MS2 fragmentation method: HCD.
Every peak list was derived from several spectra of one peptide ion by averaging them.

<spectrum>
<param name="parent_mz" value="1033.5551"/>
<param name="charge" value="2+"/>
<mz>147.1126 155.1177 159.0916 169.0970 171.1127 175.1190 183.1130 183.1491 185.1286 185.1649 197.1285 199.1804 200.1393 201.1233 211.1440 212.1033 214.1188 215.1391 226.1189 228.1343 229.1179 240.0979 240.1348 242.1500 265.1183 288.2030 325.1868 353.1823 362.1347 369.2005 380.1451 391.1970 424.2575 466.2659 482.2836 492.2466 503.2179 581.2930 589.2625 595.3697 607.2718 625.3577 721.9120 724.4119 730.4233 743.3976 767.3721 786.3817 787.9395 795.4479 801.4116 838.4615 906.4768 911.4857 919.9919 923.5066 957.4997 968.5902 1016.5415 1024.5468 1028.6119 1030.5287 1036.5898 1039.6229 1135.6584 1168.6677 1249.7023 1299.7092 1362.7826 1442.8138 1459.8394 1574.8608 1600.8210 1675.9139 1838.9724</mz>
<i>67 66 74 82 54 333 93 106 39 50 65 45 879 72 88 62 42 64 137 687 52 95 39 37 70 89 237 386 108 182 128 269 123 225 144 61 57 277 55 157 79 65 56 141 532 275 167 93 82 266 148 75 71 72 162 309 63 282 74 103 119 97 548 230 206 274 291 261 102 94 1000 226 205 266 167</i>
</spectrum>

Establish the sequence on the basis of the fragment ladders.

From precursor m/z 1033.5551 and charge 2+, the neutral mass comes to 2065.096 Da.

The y ladder begins at 19.018 (water plus a proton) and is read from the C-terminus:
y1 175.1190: +156.1012 = R
y ion 369.2005: +194.0815 = perhaps G + H (order unknown)
y ion 482.2836: +113.0831 = L/I
y ion 595.3697: +113.0861 = L/I
y ion 724.4119: +129.0422 = E
y ion 795.4479: +71.0360 = A
y ion 923.5066: +128.0587 = Q
y ion 1036.5898: +113.0832 = L/I
y ion 1135.6584: +99.0686 = V
y ion 1249.7023: +114.0439 = N
y ion 1362.7826: +113.0803 = L/I
y ion 1459.8394: +97.0568 = P
y ion 1574.8608: +115.0214 = D
y ion 1675.9139: +101.0531 = T
y ion 1838.9724: +163.0585 = Y
Last y -> MH+ (whole peptide): 227.13 = perhaps A + R, or L/I + N, or Q + V (order unknown)

b series from the N-terminal end, starting value H+ (1.007):
b2 228.1343: +227.1270 = perhaps A + R, or L/I + N, or Q + V (order unknown)
b3 391.1970: +163.0627 = Y
b4 492.2466: +101.0496 = T
b5 607.2718: +115.0252 = D
b ion 1030.5287: +423.2569 = an unassigned stretch

Sequence with mass gaps: {227.1270}YTDPLNVLQAELL{194.0815}R. L = Leu or Ile.

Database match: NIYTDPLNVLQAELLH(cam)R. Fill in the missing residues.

The gap of 227.1270 is NI, calculated 227.127.
The gap of 194.0815 is H(cam), calculated 194.080.
The peptide's calculated mass is 2065.096 Da.

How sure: 99%
Fragment annotation: 175.1190 is y1 | 183.1491 is internal PL-28 | 200.1393 is a2 | 211.1440 is internal PL | 214.1188 is internal NV | 228.1343 is b2 | 242.1500 is internal LQ | 265.1183 is internal YT | 325.1868 is internal PLN | 362.1347 is internal YTD-18 | 369.2005 is y2 | 380.1451 is internal YTD | 391.1970 is b3 | 424.2575 is internal PLNV | 482.2836 is y3 | 492.2466 is b4 | 589.2625 is b5-18 | 595.3697 is y4 | 607.2718 is b5 | 625.3577 is y10^2 | 721.9120 is y12-17^2 | 724.4119 is y5 | 730.4233 is y12^2 | 787.9395 is y13^2 | 795.4479 is y6 | 838.4615 is y14^2 | 906.4768 is y7-17 | 911.4857 is y15-17^2 | 919.9919 is y15^2 | 923.5066 is y7 | 1024.5468 is precursor-18^2 | 1030.5287 is b9 | 1036.5898 is y8 | 1135.6584 is y9 | 1249.7023 is y10 | 1362.7826 is y11 | 1442.8138 is y12-17 | 1459.8394 is y12 | 1574.8608 is y13 | 1675.9139 is y14 | 1838.9724 is y15